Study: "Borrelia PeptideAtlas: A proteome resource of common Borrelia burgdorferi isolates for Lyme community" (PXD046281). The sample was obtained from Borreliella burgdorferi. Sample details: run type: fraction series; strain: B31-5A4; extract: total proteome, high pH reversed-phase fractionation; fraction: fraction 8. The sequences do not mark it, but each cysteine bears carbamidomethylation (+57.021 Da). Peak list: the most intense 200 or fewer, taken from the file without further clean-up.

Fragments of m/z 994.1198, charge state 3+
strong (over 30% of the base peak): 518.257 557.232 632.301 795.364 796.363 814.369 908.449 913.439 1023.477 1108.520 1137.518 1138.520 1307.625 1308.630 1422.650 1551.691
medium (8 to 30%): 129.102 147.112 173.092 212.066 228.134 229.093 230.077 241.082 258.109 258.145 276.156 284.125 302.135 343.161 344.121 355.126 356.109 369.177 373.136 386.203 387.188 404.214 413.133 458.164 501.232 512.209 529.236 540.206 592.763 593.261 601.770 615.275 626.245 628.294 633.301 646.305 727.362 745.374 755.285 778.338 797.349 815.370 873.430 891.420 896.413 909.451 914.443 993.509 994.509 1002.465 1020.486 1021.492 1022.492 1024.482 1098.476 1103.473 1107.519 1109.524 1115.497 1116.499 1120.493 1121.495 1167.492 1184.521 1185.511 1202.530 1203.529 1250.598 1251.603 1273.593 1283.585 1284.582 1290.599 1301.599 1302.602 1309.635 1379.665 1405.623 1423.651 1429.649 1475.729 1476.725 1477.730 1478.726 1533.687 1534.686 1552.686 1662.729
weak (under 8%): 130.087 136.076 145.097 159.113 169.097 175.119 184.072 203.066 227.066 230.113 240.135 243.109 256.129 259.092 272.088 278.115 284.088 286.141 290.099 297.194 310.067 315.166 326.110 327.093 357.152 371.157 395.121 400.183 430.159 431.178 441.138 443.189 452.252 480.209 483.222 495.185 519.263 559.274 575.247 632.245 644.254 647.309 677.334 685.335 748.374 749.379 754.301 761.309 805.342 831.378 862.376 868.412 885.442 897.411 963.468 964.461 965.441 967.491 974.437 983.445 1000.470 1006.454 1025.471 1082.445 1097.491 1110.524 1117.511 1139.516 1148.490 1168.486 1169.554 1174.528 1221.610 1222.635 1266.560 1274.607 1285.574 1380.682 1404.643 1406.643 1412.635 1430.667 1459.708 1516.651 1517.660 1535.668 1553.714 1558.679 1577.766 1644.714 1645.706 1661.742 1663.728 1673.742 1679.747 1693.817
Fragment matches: 129.102 y1-H2O, 130.087 y1-NH3, 136.076 imm(Y), 147.112 y1, 203.066 internal SD, 212.066 b2-NH3, 228.134 internal VQ, 229.093 b2, 230.077 internal NN[Deamidated], 230.113 internal QE-CO, 243.109 internal NQ, 258.109 internal QE, 258.145 y2-H2O, 272.088 internal SDS-H2O, 276.156 y2, 278.115 internal YN, 284.125 internal VSD-H2O, 286.141 internal DGL, 290.099 internal SDS, 302.135 internal VSD, 315.166 internal SVQ, 326.110 b3-H2O, 327.093 b3-NH3, 343.161 internal LND, 344.121 b3, 355.126 internal QED-H2O, 357.152 internal NNQ, 373.136 internal QED, 386.203 y3-H2O, 387.188 y3-NH3, 400.183 internal DGLN, 404.214 y3, 430.159 internal QEDG, 431.178 internal EVSD, 441.138 b4-NH3, 443.189 internal NN[Deamidated]NV, 458.164 b4, 501.232 y4-NH3, 518.257 y4, 519.263 y4 13C, 529.236 a5, 540.206 b5-NH3, 557.232 b5, 592.763 b11-H2O^2+, 593.261 b11-H2O^2+ 13C, 601.770 b11^2+, 615.275 y5-NH3, 632.301 y5, 633.301 y5 13C, 778.338 y6-NH3, 795.364 y6, 796.363 y6 13C, 797.349 b7-NH3, 814.369 b7, 815.370 b7 13C, 831.378 y14-H2O^2+, 885.442 a8, 891.420 y7-NH3, 896.413 b8-NH3, 897.411 b8-NH3 13C, 908.449 y7, 909.451 y7 13C, 913.439 b8, 914.443 b8 13C, 983.445 b9-NH3, 1000.470 b9, 1006.454 y8-NH3, 1023.477 y8, 1024.482 y8 13C, 1025.471 y8 13C2, 1097.491 b10-H2O, 1098.476 b10-NH3, 1115.497 b10, 1116.499 b10 13C, 1117.511 b10 13C2, 1120.493 y9-NH3, 1121.495 y9-NH3 13C, 1137.518 y9, 1138.520 y9 13C, 1139.516 y9 13C2, 1174.528 a11, 1184.521 b11-H2O, 1185.511 b11-H2O 13C, 1202.530 b11, 1203.529 b11 13C, 1250.598 y10, 1251.603 y10 13C, 1273.593 a12, 1274.607 a12 13C, 1283.585 b12-H2O, 1284.582 b12-H2O 13C, 1285.574 b12-H2O 13C2, 1290.599 y11-NH3, 1301.599 b12, 1302.602 b12 13C, 1307.625 y11, 1308.630 y11 13C, 1309.635 y11 13C2, 1404.643 y12-H2O, 1405.623 y12-NH3, 1406.643 y12-NH3 13C, 1412.635 b13-NH3, 1422.650 y12, 1423.651 y12 13C, 1429.649 b13, 1430.667 b13 13C, 1533.687 y13-H2O, 1534.686 y13-H2O 13C, 1535.668 y13-H2O 13C2, 1551.691 y13, 1552.686 y13 13C, 1553.714 y13 13C2, 1661.742 y14-H2O, 1662.729 y14-NH3, 1663.728 y14-NH3 13C, 1679.747 y14
First choice: NNN[Deamidated]NVKEVSDSVQEDGLNDLYNNQEK
Reliability: 80%
Close rivals: NN[Deamidated]NNVKEVSDSVQEDGLNDLYNNQEK 15%
Positional isomers that this scan does not fully resolve.